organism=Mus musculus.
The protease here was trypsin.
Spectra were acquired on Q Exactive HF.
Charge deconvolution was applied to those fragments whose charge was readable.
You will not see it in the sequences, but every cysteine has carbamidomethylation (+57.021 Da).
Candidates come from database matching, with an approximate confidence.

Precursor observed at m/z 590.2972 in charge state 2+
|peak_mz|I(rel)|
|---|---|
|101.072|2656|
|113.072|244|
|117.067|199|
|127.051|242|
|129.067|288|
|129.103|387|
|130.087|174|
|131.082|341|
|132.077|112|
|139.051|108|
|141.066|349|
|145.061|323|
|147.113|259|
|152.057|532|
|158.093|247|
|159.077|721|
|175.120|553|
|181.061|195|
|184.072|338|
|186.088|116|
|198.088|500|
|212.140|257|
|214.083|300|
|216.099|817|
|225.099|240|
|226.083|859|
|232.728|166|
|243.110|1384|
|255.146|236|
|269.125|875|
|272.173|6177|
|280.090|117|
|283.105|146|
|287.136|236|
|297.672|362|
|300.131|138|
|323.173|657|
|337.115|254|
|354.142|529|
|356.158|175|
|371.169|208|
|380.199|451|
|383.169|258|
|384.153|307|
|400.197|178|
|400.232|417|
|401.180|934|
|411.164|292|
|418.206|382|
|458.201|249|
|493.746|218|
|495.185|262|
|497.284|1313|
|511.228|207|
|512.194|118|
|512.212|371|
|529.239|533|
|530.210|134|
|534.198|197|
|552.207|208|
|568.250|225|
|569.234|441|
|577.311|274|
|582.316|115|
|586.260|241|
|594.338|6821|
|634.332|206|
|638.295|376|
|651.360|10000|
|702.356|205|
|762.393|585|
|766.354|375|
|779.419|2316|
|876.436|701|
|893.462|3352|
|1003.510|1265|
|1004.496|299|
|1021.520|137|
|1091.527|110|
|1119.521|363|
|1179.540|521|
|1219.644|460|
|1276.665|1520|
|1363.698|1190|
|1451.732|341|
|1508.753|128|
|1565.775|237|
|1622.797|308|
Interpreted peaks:
Imm-Q 101.07
a2 131.08
b2-18 141.07
y1-17 158.09
b2 159.08
y1 175.12
int. QG 186.09
int. SQ-18 198.09
int. SQ 216.10
int. QN 243.11
y2-17 255.15
b3-18 269.13
y2 272.17
b3 287.14
y5^2+ 297.67
int. NQG 300.13
int. PPQ 323.17
int. QNQ 371.17
b4-18 383.17
b4-17 384.15
y3 400.23
b4 401.18
int. SQNQ 458.20
y4 497.28
b5-18 511.23
b5-17 512.21
b5 529.24
b6-18 568.25
b6-17 569.23
y5-17 577.31
b6 586.26
y5 594.34
y6-17 634.33
y6 651.36
y7-17 762.39
y7 779.42
y8-17 876.44
y8 893.46
y9-17 1004.50
y9 1021.52
y10-17 1091.53
Call: ASQNQGPPQPR (99%)
Mods: none; Precursor mass error: +0.5 ppm; Backbone bonds with an ion: 9 of 10; Protein: Melanoma-associated antigen D1 (Maged1, Q9QYH6); Protein positions: 453-463